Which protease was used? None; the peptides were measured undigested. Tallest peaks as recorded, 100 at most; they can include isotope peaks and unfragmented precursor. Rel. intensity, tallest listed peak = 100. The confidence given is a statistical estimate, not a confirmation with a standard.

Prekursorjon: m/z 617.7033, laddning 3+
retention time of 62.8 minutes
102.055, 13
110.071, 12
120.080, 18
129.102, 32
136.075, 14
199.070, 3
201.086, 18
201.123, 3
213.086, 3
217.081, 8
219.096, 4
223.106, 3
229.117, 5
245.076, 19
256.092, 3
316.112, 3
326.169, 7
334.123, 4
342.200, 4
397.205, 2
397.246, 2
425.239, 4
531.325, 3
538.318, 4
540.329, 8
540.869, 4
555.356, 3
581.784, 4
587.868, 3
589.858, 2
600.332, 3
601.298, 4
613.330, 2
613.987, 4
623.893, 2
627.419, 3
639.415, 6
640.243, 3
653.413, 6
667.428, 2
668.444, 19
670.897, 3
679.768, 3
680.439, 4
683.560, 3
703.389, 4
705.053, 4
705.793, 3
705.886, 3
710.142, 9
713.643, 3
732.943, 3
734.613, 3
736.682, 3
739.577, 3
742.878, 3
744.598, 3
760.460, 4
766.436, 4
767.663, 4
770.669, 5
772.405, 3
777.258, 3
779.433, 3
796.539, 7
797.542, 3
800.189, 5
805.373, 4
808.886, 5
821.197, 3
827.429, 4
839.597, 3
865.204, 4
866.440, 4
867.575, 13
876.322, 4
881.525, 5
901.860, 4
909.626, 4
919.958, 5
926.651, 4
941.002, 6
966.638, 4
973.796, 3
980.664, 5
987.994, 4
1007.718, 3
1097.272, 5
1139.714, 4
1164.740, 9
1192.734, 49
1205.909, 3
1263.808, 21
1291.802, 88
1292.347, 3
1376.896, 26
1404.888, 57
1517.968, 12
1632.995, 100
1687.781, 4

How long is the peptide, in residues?
17 amino acid residues.

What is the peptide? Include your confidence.
IARTILKAPDIVLLDEA (confidence 99%)

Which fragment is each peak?
219.096 (y2); 334.123 (y3); 555.356 (b5); 668.444 (b6); 796.539 (b7); 867.575 (b8); 540.329 (b10^2+); 1192.734 (b11); 1291.802 (b12); 1404.888 (b13); 1517.968 (b14); 1632.995 (b15); 881.525 (b16^2+); 201.086 (y2-H2O); 316.112 (y3-H2O); 531.325 (b10-H2O^2+); 587.868 (b11-H2O^2+); 1164.740 (a11); 1263.808 (a12); 1376.896 (a13); 201.123 (internal-DI-CO); 213.086 (internal-PD); 217.081 (internal-DE-CO); 229.117 (internal-DI); 245.076 (internal-DE); 326.169 (internal-PDI); 342.200 (internal-LLD); 397.205 (internal-APDI); 425.239 (internal-PDIV); 538.318 (internal-PDIVL); 102.055 (immonium E); 797.542 (b7 iso1)

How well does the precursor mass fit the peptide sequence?
Referenced to the computed m/z of 617.7032, the error is +0.2 ppm.

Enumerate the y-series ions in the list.
y2 and y3.

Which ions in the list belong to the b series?
b5, b6, b7, b8, b10, b11, b12, b13, b14, b15 and b16.